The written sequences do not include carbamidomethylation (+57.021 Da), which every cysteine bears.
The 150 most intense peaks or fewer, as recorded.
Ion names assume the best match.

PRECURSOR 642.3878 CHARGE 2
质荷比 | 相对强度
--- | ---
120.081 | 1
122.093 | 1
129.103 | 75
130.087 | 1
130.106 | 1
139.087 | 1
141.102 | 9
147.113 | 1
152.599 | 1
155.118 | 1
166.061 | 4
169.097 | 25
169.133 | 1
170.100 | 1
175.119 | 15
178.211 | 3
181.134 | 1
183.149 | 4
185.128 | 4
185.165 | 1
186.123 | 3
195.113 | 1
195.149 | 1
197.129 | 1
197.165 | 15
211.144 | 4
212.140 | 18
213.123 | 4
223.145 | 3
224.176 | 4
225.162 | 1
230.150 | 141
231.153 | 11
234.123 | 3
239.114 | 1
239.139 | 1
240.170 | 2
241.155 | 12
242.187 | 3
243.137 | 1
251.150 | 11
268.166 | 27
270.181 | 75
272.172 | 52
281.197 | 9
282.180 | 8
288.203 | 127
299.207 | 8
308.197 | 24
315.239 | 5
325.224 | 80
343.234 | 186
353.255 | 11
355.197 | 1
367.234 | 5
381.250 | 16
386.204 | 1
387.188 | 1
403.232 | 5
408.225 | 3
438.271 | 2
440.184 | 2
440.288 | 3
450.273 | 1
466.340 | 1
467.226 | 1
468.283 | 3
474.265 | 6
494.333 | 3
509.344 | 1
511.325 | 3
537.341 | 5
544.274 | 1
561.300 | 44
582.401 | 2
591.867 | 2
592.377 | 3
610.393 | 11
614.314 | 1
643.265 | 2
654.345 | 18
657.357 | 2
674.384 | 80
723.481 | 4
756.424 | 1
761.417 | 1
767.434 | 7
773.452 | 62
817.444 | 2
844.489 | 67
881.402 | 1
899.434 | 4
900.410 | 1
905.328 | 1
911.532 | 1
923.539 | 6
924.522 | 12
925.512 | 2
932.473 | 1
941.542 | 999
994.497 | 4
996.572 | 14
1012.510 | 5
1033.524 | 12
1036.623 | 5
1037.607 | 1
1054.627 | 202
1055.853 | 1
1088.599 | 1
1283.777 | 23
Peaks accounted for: 175.12 is y1, 288.20 is y2, 403.23 is y3, 474.27 is y4, 561.30 is y5, 674.38 is y6, 773.45 is y7, 844.49 is y8, 941.54 is y9, 1054.63 is y10, 591.87 is y11^2, 230.15 is b2, 343.23 is b3, 440.29 is b4, 511.33 is b5, 610.39 is b6, 723.48 is b7, 996.57 is b10, 386.20 is y3-NH3, 544.27 is y5-NH3, 657.36 is y6-NH3, 756.42 is y7-NH3, 923.54 is y9-H2O, 924.52 is y9-NH3, 1036.62 is y10-H2O, 1037.61 is y10-NH3, 212.14 is b2-H2O, 213.12 is b2-NH3, 325.22 is b3-H2O, 592.38 is b6-H2O, 315.24 is a3, 582.40 is a6, 1283.78 is precursor, 141.10 is internal PA-CO, 169.10 is internal PA, 183.15 is internal LP-CO, 211.14 is internal LP, 242.19 is internal KL, 268.17 is internal PAV, 282.18 is internal LPA, 381.25 is internal LPAV, 387.19 is internal ISAD, 468.28 is internal PAVIS, 170.10 is internal PA iso1, 231.15 is b2 iso1
Sequence: TKLPAVISADLR, probability 0.99
Modified residues: none
Chemical formula: C57H102N16O17
Calculated monoisotopic mass: 1282.7609 Da
Mass error: +0.1 ppm
Intensity explained: 84%
Backbone bonds with an ion: 11 of 11
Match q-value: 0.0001
Protein match: Electron transfer flavoprotein subunit beta (LOC113505026, A0A7E5WRD6)
Species: Trichoplusia ni
Neutral mass: 1282.761 Da

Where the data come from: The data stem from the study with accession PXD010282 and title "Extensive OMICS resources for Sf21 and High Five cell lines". Species listed for the study: Spodoptera frugiperda and Trichoplusia ni. Experimental condition: strain: High Five; material: cells; extract: tryptic peptides, high pH reversed-phase prefractionated; method: MaxQuant Andromeda peak list, HCD FTMS. Proteins were digested with trypsin. Where isotope peaks gave a fragment's charge, it was converted to its singly charged m/z.